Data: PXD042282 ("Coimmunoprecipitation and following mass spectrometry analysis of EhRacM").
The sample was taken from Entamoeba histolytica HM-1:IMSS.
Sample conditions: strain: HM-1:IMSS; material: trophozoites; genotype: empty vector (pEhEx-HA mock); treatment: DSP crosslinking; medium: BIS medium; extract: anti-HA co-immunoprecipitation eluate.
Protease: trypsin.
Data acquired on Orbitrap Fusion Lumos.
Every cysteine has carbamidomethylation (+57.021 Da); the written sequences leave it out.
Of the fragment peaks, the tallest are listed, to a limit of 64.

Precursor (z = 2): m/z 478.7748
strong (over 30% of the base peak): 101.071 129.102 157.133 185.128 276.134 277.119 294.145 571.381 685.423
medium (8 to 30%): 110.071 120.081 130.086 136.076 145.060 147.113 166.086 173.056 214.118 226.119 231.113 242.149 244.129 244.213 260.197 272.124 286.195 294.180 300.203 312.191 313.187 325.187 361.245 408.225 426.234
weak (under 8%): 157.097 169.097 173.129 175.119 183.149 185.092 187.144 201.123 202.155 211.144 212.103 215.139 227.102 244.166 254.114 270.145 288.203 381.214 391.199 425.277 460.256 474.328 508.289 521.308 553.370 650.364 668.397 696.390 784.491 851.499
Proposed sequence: DGVNPLTLK (firm)
Mods: none
Elemental formula: C42H73N11O14
Calculated mass: 955.5338 Da
Mass error: +1.3 ppm
Intensity explained: 34%
Bonds covered: 7 of 8
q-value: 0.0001
Fragment assignments:
y1-H2O	129.102
y1-NH3	130.086
a2	145.060
y1	147.113
b2	173.056
a3	244.129
b3-H2O	254.114
y2	260.197
b3	272.124
y5++	286.195
int(PLT-H2O)	294.180
int(PLT)	312.191
int(NPL)	325.187
y3	361.245
int(PLTL)	425.277
int(NPLT)	426.234
y4	474.328
y5-H2O	553.370
y5	571.381
y6-NH3	668.397
y6	685.423
y7	784.491